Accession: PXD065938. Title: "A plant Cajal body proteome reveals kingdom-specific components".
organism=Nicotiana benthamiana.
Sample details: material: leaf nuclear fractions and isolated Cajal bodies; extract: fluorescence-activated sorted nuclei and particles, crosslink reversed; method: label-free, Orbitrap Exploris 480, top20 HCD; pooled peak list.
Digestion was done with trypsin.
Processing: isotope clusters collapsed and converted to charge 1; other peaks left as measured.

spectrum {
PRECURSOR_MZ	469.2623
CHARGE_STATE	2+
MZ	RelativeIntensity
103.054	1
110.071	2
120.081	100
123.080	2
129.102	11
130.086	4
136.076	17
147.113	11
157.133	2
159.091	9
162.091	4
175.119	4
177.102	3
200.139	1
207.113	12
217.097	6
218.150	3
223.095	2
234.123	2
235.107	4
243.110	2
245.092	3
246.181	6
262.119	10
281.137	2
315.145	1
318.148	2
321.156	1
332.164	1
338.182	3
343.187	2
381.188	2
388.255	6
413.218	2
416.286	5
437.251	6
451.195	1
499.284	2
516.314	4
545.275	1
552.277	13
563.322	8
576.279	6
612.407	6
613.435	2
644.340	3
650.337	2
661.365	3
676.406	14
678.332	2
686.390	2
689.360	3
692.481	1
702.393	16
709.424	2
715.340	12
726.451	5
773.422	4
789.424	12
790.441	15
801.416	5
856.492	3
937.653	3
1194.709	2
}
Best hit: FNLM[Oxidation]AVVK
Certainty: firm
Other contenders: -
Modifications: oxidation on M4 | Formula: C43H72N10O11S | Monoisotopic mass: 936.5103 Da | Mass error: -0.2 ppm | Share of listed intensity explained: 51% | Cleavages seen: 6 of 7 | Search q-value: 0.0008 | Measured neutral mass: 936.510 Da | Order not fixed by the main ion series: A5-V6
Annotated peaks: 147.113 y1, 246.181 y2, 416.286 y4, 563.322 y5, 676.406 y6, 790.441 y7, 262.119 b2, 129.102 y1-18, 130.086 y1-17, 612.407 y6-64, 726.451 y7-64, 773.422 y7-17, 245.092 b2-17, 234.123 a2, 318.148 internal M[Oxidation]AV, 332.164 internal LM[Oxidation]A, 120.081 F immonium